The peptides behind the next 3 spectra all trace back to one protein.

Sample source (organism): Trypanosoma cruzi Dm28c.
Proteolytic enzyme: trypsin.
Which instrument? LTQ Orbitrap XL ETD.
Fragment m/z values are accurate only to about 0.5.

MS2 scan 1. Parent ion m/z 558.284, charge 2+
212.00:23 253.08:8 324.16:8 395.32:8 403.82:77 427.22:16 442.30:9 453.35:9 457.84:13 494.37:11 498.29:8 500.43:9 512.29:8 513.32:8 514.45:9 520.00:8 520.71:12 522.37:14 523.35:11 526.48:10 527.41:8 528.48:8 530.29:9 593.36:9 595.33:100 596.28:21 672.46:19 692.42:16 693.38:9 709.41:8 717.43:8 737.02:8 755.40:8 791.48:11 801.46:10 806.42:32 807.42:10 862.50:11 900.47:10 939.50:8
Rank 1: [Gln->pyro-Glu]-QVVPNPAHDR
How sure: 99%
Could also be: n/a
Fragment assignments:
403.82: y7²⁺
427.22: y3
453.35: y8²⁺
498.29: y4
595.33: y5
596.28: y5 isotope
672.46: b7-NH3
692.42: y6-NH3
693.38: y6-NH3 isotope
709.41: y6
806.42: y7
807.42: y7 isotope

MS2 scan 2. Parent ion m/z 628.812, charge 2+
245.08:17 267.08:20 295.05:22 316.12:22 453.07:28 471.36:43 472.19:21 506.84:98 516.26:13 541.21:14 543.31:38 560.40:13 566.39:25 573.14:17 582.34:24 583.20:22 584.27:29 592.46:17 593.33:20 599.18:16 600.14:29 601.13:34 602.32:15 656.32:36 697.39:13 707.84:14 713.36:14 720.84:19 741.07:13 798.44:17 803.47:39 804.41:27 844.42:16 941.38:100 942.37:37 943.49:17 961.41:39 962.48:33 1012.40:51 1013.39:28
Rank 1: LMAPFMLYDR
How sure: 99%
Could also be: n/a
Fragment assignments:
245.08: b2
316.12: b3
453.07: y3
471.36: y7²⁺
506.84: y8²⁺
566.39: y4
697.39: y5
804.41: b7
844.42: y6
941.38: y7
942.37: y7 isotope
1012.40: y8
1013.39: y8 isotope

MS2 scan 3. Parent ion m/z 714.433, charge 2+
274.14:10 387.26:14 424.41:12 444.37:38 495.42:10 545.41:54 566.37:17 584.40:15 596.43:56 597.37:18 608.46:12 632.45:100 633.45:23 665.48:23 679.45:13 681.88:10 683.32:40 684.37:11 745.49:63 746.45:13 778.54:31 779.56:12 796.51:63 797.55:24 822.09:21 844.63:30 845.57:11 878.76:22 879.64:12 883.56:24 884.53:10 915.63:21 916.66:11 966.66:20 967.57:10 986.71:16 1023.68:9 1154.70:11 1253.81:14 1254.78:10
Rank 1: AVASLAAVLSTGIVR
How sure: 99%
Could also be: n/a
Fragment assignments:
274.14: y2
387.26: y3
424.41: b5-H2O
444.37: y4
495.42: b6-H2O
545.41: y5
566.37: b7-H2O
584.40: b7
632.45: y6
633.45: y6 isotope
665.48: b8-H2O
683.32: b8
684.37: b8 isotope
745.49: y7
746.45: y7 isotope
778.54: b9-H2O
779.56: b9-H2O isotope
796.51: b9
797.55: b9 isotope
844.63: y8
845.57: y8 isotope
883.56: b10
884.53: b10 isotope
915.63: y9
916.66: y9 isotope
966.66: b11-H2O
967.57: b11-H2O isotope
986.71: y10
1023.68: b12-H2O
1154.70: b13
1253.81: b14
1254.78: b14 isotope

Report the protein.
Uncharacterized protein (TCDM_02519, V5BLG8).

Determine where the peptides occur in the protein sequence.
LMAPFMLYDR (50-59), QVVPNPAHDR (63-72), AVASLAAVLSTGIVR (157-171).

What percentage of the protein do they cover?
The peptides cover 35 of the 622 residues, i.e. 6%.